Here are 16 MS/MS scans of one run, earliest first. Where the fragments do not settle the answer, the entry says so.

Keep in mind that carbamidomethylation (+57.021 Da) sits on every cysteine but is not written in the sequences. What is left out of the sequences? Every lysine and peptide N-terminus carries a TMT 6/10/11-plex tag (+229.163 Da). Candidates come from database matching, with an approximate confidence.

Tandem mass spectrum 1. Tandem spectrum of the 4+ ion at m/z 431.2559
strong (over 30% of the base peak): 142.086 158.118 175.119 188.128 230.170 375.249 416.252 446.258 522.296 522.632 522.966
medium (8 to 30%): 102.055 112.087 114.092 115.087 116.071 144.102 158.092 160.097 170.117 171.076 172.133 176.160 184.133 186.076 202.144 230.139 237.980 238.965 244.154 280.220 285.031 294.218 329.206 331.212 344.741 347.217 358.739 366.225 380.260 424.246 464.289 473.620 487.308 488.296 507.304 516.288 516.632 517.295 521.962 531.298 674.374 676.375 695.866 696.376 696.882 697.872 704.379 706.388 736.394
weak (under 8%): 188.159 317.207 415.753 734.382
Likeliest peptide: KEDTEKER, probability 0.98
Annotation:
immonium E	102.055
immonium R-17	112.087
y1-17	158.092
y1	175.119
intact tag	230.170
b1^2	294.218
y3^2	331.212
b2^2	358.739
b3^2	416.252
y5^2	446.258
b6^3	473.620
b7^3	516.632
b5-18^2	522.296
b5^2	531.298

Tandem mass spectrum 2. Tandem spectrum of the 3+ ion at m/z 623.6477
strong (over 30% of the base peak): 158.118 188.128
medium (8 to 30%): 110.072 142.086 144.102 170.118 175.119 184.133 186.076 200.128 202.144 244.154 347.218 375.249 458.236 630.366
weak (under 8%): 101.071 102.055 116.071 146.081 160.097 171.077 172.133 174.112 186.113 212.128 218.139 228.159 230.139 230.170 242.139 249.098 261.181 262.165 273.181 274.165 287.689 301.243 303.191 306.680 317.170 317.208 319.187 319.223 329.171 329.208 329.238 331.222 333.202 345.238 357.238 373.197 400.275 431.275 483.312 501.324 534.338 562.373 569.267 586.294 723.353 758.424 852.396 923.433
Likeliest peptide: VATEQSTAEHQGPER, probability 0.99
Annotation:
immonium Q	101.071
immonium E	102.055
immonium H	110.072
y1	175.119
intact tag	230.170
a1	301.243
b1	329.238
b2	400.275
y4	458.236
b3-18	483.312
b3	501.324
y5-17	569.267
y5	586.294
b4	630.366
y6	723.353
b5	758.424
y7	852.396
y8	923.433

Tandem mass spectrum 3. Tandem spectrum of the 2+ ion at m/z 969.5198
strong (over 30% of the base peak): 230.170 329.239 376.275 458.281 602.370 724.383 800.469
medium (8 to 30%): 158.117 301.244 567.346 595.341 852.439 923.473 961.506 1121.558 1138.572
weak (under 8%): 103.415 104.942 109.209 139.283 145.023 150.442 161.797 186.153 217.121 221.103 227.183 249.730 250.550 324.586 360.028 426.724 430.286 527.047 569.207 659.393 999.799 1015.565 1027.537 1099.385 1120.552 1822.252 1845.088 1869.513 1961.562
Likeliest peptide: VEHEQASQPTPEK, probability 0.99
Annotation:
intact tag	230.170
a1	301.244
b1	329.239
y1	376.275
a2	430.286
b2	458.281
a3	567.346
b3	595.341
y3	602.370
b4	724.383
y5	800.469
b5	852.439
b6	923.473
y7	1015.565
b8-18	1120.552
b8-17	1121.558
b8	1138.572

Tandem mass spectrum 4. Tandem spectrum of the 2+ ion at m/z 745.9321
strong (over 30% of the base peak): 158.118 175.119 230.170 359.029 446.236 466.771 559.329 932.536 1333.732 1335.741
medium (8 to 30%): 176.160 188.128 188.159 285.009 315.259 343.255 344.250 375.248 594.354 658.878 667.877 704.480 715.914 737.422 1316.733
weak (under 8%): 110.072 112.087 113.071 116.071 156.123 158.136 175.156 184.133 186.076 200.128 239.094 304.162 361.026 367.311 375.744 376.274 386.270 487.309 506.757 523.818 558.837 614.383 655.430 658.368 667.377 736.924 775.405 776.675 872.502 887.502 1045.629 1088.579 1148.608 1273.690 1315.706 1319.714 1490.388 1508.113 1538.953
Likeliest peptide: ITDKEAAER, probability 0.95
Annotation:
immonium R-17	112.087
y1	175.119
intact tag	230.170
y2	304.162
a1	315.259
b1	343.255
y4	446.236
y6^2	466.771
KE internal	487.309
b6^2	558.837
b3	559.329
b7^2	594.354
b8^2	658.878
p-18^2	736.924
p-17^2	737.422
y6	932.536
b5	1045.629
y8	1148.608

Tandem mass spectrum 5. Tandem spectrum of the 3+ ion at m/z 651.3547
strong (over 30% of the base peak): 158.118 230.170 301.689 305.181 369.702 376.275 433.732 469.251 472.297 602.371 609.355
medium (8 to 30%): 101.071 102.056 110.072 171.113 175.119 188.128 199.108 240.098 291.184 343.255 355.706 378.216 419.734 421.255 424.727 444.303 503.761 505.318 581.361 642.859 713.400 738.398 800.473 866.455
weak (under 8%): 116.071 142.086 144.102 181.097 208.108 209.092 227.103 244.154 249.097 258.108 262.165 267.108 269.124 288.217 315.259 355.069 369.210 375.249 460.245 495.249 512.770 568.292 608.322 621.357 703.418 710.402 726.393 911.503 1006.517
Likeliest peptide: LEHEQASQPTPEK, probability 0.99
Annotation:
immonium Q	101.071
immonium E	102.056
immonium H	110.072
PT-28 internal	171.113
PT-18 internal	181.097
PT internal	199.108
PE-18 internal	209.092
PE internal	227.103
intact tag	230.170
EQ-18 internal	240.098
y2-18^2	244.154
EH-18 internal	249.097
EQ internal	258.108
EH internal	267.108
y3^2	301.689
b3^2	305.181
a1	315.259
b1	343.255
b4^2	369.702
y1	376.275
b5-18^2	424.727
b5^2	433.732
a2	444.303
b6-18^2	460.245
b6^2	469.251
b2	472.297
b7-18^2	503.761
y2	505.318
b7^2	512.770
a3	581.361
y3	602.371
b3	609.355
y4	703.418
a4	710.402
b4	738.398
y5	800.473
b5	866.455
y6-17	911.503
b7-18	1006.517

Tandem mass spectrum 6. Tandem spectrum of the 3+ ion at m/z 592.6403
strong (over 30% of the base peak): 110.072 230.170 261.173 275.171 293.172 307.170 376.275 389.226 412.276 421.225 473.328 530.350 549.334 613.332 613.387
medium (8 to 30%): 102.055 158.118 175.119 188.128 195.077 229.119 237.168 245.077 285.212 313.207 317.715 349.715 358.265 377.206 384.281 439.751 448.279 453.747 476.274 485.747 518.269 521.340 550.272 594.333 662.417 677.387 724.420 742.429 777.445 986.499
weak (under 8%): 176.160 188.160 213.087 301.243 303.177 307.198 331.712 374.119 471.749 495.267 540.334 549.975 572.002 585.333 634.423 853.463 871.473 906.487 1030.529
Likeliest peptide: M[+15.9949]VHIDEEM[+15.9949]GPK, probability 0.99
Annotation:
immonium E	102.055
immonium H	110.072
intact tag	230.170
y2^2	237.168
b3^2	307.170
y1-18	358.265
DEE internal	374.119
y1	376.275
b1	377.206
b2-64	412.276
b5^2	421.225
a2	448.279
y2	473.328
b2	476.274
b6^2	485.747
y3	530.350
b3-64	549.334
b7^2	550.272
a3	585.333
b3	613.332
y4-64	613.387
b4-64	662.417
y4	677.387
y5-64	742.429
b5-64	777.445
y6-64	871.473
b6-64	906.487
y7-64	986.499

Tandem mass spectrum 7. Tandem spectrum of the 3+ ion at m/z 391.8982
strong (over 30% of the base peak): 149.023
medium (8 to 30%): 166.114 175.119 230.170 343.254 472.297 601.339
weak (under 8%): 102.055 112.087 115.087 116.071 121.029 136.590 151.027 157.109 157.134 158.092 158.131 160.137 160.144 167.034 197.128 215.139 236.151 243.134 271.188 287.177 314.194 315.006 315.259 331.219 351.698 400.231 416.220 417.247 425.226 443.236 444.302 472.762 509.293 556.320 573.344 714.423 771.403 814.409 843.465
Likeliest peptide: LEELERR, probability 0.50; else IEELERR, probability 0.50
These differ only by I and L, which have the same mass.
Annotation for the first candidate:
immonium E	102.055
immonium R-17	112.087
y1-18	157.109
y1-17	158.092
y2^2	166.114
y1	175.119
intact tag	230.170
y4^2	287.177
y2-17	314.194
a1	315.259
y2	331.219
b1	343.254
y5^2	351.698
y6^2	416.220
y3-17	443.236
a2	444.302
b2	472.297
y4-17	556.320
y4	573.344
b3	601.339
b4	714.423
y6-17	814.409
b5	843.465

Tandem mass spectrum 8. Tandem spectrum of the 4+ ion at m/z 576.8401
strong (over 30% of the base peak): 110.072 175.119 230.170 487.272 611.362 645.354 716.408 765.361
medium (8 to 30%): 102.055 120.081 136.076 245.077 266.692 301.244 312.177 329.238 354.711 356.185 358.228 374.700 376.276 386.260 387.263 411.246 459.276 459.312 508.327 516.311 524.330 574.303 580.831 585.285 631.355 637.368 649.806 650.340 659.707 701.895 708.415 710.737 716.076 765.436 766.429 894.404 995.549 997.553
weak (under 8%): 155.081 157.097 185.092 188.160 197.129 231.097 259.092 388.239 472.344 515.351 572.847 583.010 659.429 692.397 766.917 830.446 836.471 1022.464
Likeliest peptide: VTEKDEEIEQIKR, probability 0.99
Annotation:
immonium E	102.055
y1	175.119
intact tag	230.170
y2^2	266.692
a1	301.244
b1	329.238
y4^2	387.263
y6^2	508.327
y2-17	515.351
b5^2	516.311
y7^2	572.847
b6^2	580.831
y8^2	637.368
b7^2	645.354
b8^2	701.895
b10^2	830.446
Probably co-isolated: QEYDEAGPSIVHR, 3+, precursor 577.30. Ions: y2 312.177, y3 411.246, b2 487.272, y4 524.330, y5 611.362, y6 708.415, b4 765.361, y7 765.436, y8 836.471, b5 894.404, b7 1022.464

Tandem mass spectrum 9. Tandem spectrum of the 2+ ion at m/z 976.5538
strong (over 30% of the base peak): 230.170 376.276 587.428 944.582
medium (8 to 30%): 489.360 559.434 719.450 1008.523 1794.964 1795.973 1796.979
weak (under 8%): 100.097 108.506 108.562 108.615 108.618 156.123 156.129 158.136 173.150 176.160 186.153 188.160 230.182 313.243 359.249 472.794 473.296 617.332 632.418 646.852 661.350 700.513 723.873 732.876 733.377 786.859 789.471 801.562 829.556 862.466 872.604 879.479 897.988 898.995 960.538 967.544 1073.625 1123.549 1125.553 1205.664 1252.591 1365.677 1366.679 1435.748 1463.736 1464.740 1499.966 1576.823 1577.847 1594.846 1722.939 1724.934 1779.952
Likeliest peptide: KLEDECTELK, probability 0.99
Annotation:
intact tag	230.170
y1-17	359.249
y1	376.276
y2	489.360
a1	559.434
b1	587.428
b6^2	617.332
b2	700.513
y4	719.450
a3	801.562
b3	829.556
y5	879.479
b4	944.582
p-18^2	967.544
y6	1008.523
b5	1073.625
y7	1123.549
y8	1252.591
y9	1365.677
y9 13C	1366.679
a8	1435.748
b8	1463.736
b8 13C	1464.740
b9	1576.823

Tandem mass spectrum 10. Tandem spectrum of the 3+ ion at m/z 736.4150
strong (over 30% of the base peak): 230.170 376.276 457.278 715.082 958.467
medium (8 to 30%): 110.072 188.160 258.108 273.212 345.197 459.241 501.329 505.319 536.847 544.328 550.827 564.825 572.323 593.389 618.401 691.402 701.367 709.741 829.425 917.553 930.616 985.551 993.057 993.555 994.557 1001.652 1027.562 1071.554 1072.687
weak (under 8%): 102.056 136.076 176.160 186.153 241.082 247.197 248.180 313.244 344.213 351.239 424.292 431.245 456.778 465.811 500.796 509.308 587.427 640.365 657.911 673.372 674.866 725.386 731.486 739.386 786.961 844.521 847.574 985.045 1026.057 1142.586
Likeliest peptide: DNLEQEIAAM[+15.9949]NKK, probability 0.99
Annotation:
immonium E	102.056
intact tag	230.170
b1	345.197
y1	376.276
y3^2	424.292
a2	431.245
b2	459.241
a3	544.328
b3	572.323
a4	673.372
b4	701.367
p-64^3	715.082
b5	829.425
y3	847.574
y4-64	930.616
b6	958.467
y5-64	1001.652
b7	1071.554
y6-64	1072.687
b8	1142.586

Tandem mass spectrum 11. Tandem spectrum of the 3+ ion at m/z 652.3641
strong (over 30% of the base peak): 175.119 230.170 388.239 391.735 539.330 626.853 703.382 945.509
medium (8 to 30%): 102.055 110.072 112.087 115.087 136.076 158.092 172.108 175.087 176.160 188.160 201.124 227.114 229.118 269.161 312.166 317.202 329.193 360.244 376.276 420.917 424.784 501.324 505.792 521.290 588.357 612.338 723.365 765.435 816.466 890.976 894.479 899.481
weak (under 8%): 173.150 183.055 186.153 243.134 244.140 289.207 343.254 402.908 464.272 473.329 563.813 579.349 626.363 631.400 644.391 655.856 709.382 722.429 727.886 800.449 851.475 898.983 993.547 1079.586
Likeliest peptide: SAISDIEVESRPLPGR, probability 0.99
Annotation:
immonium E	102.055
immonium R-17	112.087
y1-17	158.092
y1	175.119
IS internal	201.124
DI internal	229.118
intact tag	230.170
IE internal	243.134
SR internal	244.140
a1	289.207
y3-17	312.166
b1	317.202
y3	329.193
a2	360.244
b2	388.239
y7^2	391.735
a3	473.329
b3	501.324
y9^2	505.792
y5	539.330
b4	588.357
y11^2	626.853
b5	703.382
y13^2	727.886
y7-17	765.435
b6	816.466
y8-17	894.479
b7	945.509
y9-17	993.547

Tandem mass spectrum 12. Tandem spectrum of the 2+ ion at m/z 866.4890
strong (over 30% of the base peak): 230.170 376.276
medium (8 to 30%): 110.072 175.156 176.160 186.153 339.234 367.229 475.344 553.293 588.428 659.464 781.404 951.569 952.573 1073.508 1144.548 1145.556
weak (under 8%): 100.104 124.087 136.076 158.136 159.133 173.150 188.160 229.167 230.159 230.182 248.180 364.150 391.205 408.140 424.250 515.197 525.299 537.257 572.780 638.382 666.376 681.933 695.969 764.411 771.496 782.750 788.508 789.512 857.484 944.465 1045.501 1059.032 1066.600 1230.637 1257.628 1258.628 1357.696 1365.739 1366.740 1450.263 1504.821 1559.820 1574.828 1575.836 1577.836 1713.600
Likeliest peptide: HGEIDYEAIVK, probability 0.99
Annotation:
immonium H	110.072
immonium Y	136.076
intact tag	230.170
a1	339.234
YEA internal	364.150
b1	367.229
y1	376.276
b5^2	391.205
DYE internal	408.140
b2	424.250
y2	475.344
a3	525.299
b7^2	537.257
b3	553.293
b8^2	572.780
y3	588.428
a4	638.382
y4	659.464
b4	666.376
b5	781.404
y5	788.508
p-18^2	857.484
b6	944.465
y6	951.569
y7	1066.600
b7	1073.508
b8	1144.548
b8 13C	1145.556
b9	1257.628
y10	1365.739

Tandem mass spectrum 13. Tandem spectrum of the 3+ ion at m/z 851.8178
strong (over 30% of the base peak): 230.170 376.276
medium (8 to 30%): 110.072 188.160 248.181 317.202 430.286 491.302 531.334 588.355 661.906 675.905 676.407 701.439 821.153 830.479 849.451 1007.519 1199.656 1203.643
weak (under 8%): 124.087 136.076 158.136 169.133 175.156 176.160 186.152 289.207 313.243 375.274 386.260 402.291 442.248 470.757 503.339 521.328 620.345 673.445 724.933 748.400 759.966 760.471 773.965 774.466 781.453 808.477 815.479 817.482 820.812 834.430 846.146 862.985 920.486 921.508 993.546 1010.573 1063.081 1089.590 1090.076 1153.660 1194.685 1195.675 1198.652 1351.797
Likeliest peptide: SLTGIEYKPVSATGAEDK, probability 0.99
Annotation:
immonium Y	136.076
intact tag	230.170
a1	289.207
b1	317.202
y1	376.276
a2	402.291
b2	430.286
y2	491.302
a3	503.339
YK internal	521.328
b3	531.334
b4	588.355
y3	620.345
a5	673.445
b8^2	675.905
b8^2 13C	676.407
b5	701.439
y5	748.400
b10^2	773.965
b10^2 13C	774.466
b11-18^2	808.477
b11^2	817.482
b6	830.479
p-17^3	846.146
y6	849.451
y7	920.486
b7	993.546
y8	1007.519
b17^2	1089.590
y10	1203.643

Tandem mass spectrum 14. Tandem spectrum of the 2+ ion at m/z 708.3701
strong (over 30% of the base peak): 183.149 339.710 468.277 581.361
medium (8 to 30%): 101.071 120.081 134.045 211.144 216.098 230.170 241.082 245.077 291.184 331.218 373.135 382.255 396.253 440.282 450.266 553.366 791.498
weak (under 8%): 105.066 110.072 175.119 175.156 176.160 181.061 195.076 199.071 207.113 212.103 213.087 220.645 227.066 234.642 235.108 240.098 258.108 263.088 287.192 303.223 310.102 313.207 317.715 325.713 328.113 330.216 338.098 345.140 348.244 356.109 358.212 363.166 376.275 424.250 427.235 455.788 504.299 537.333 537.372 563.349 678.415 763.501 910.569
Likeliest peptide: THLPIFSQED, probability 0.99
Annotation:
immonium Q	101.071
immonium H	110.072
immonium F	120.081
y1	134.045
LP-28 internal	183.149
FS-28 internal	207.113
LP internal	211.144
SQ internal	216.098
intact tag	230.170
FS internal	235.108
QE-18 internal	240.098
y2-18	245.077
QE internal	258.108
y2	263.088
a1	303.223
b1	331.218
SQE internal	345.140
PIF internal	358.212
FSQ internal	363.166
y3-18	373.135
b5^2	396.253
a2	440.282
b2-18	450.266
b2	468.277
b7-18^2	504.299
a3	553.366
b3-18	563.349
b3	581.361
b4	678.415
a5	763.501
b5	791.498

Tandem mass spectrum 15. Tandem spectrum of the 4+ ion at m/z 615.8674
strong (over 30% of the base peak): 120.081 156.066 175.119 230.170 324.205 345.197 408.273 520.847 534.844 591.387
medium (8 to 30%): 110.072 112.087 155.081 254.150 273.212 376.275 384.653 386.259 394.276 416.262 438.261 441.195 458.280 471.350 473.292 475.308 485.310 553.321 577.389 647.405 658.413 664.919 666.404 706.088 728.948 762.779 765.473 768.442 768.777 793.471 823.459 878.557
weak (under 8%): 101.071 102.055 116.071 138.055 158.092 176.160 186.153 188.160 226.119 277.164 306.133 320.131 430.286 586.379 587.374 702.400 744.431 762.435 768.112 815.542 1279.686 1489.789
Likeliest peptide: DLKPGVLFQELDKDR, probability 0.99
Annotation:
immonium Q	101.071
immonium E	102.055
immonium R-17	112.087
immonium F	120.081
PG internal	155.081
y1-17	158.092
y1	175.119
intact tag	230.170
PGV internal	254.150
y3^2	324.205
b1	345.197
b3^2	408.273
a2	430.286
y5^2	438.261
b2	458.280
LK internal	471.350
DK internal	473.292
b5^2	485.310
b6^2	534.844
LDK internal	586.379
b7^2	591.387
y3	647.405
b8^2	664.919
y14^3	706.088
b9^2	728.948
y4	762.435
b14^3	762.779
b10^2	793.471
b3	815.542
y12^2	823.459
y8	1279.686

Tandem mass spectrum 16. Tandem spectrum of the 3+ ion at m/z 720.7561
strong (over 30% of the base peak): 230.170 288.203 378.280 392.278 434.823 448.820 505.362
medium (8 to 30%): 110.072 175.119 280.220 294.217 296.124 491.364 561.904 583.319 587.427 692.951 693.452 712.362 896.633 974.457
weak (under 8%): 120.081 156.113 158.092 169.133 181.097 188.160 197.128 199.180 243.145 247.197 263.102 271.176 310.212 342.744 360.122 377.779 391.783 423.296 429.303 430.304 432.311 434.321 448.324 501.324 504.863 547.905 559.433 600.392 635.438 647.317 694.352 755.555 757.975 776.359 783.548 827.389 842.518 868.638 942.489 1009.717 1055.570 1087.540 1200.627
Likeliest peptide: KPVIIIFDEPM[+15.9949]DIR, probability 0.99
Annotation:
immonium F	120.081
y1-17	158.092
PV-28 internal	169.133
y1	175.119
PV internal	197.128
intact tag	230.170
FD internal	263.102
y2-17	271.176
y2	288.203
b1^2	294.217
PVI internal	310.212
b2^2	342.744
PM[+15.9949]D internal	360.122
b3^2	392.278
PVII internal	423.296
b4^2	448.820
b5^2	505.362
a1	559.433
b6^2	561.904
y5-64	583.319
b1	587.427
b7^2	635.438
y5	647.317
b8^2	692.951
b8^2 13C	693.452
y6-64	712.362
a3	755.555
y6	776.359
b3	783.548
y7-64	827.389
a4	868.638
b4	896.633
y8-64	974.457
b5	1009.717
y9-64	1087.540
y10-64	1200.627

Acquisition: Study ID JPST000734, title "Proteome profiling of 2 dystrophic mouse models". The biological material was derived from Mus musculus. Muscle cryosections lysed in SDS, filter-aided digestion with trypsin, TMT10plex labelling, IPG-IEF pH 3.7-4.9 peptide fractionation; nanoLC C18 with DMSO/formic acid gradient, Q Exactive data-dependent top-5 HCD. For digestion, trypsin was used. The peptide ions were fragmented by HCD; the mass spectrometer was Q Exactive.